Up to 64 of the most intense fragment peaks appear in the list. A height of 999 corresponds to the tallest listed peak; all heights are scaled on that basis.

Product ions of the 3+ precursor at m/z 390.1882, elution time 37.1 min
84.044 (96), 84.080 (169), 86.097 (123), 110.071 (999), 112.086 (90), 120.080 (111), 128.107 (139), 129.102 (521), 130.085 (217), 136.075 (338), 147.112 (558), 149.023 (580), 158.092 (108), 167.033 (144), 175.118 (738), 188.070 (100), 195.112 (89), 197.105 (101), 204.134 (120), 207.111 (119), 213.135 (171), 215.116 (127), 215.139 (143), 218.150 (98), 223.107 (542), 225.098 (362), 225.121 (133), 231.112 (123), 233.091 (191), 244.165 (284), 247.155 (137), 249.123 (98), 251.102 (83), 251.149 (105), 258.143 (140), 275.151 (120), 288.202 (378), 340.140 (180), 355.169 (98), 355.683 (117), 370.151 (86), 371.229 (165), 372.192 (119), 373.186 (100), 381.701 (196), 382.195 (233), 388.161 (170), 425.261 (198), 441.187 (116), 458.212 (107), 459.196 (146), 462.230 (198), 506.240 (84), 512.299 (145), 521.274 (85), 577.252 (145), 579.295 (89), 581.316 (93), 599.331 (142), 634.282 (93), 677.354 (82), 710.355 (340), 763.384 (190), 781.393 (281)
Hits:
- HSYAQ[-17.0265]SSHIR - probable, 90%
PTMs: ammonia loss on Q5
Chemical formula: C50H73N17O16
Mass error: +0.6 ppm
Matched intensity: 51%
Bonds covered: 8 of 9
Order not shown by the fragments: H1-S2
Peak identities: {"y1+": 175.118, "y2+": 288.202, "y3+": 425.261, "y3++": 213.135, "y4+": 512.299, "y5+": 599.331, "y6+": 710.355, "y6++": 355.683, "y7+": 781.393, "b2+": 225.098, "b3+": 388.161, "b4+": 459.196, "y1-NH3+": 158.092, "y5-H2O+": 581.316, "y7-H2O+": 763.384, "y7-H2O++": 382.195, "b3-H2O+": 370.151, "a2+": 197.105, "internal SY-CO": 223.107, "internal SY-H2O": 233.091, "internal SY": 251.102, "internal HI": 251.149, "immonium L/I": 86.097, "immonium H": 110.071, "immonium R-NH3": 112.086, "immonium Y": 136.075}

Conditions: Sample conditions: organism: Saccharomyces cerevisiae. Enzyme used for proteolysis: trypsin. The data were collected using HCD fragmentation.